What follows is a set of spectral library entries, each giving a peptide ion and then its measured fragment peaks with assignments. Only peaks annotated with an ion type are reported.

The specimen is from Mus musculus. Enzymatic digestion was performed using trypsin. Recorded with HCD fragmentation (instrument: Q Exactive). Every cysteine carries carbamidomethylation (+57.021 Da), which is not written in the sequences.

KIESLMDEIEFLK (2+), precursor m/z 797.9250
120.081 288 (Imm-F)
129.102 1000 (y1-H2O)
130.087 103 (y1-NH3)
147.113 205 (y1)
224.176 38 (b2-H2O)
242.187 102 (b2)
243.134 65 (int. IE)
260.197 151 (y2)
353.218 67 (b3-H2O)
371.228 69 (b3)
407.265 117 (y3)
536.307 132 (y4)
543.350 56 (a5)
571.347 54 (b5)
649.392 39 (y5)
761.409 37 (y6-NH3)
778.436 86 (y6)
788.915 188 (p-H2O²⁺)
817.413 50 (b7)
893.460 114 (y7)
946.457 87 (b8)
1024.503 223 (y8)
1059.542 51 (b9)
1137.589 94 (y9)
1188.580 178 (b10)
1224.620 214 (y10)
1335.646 144 (b11)
1353.661 383 (y11)
1466.738 135 (y12)
Confidence: 99%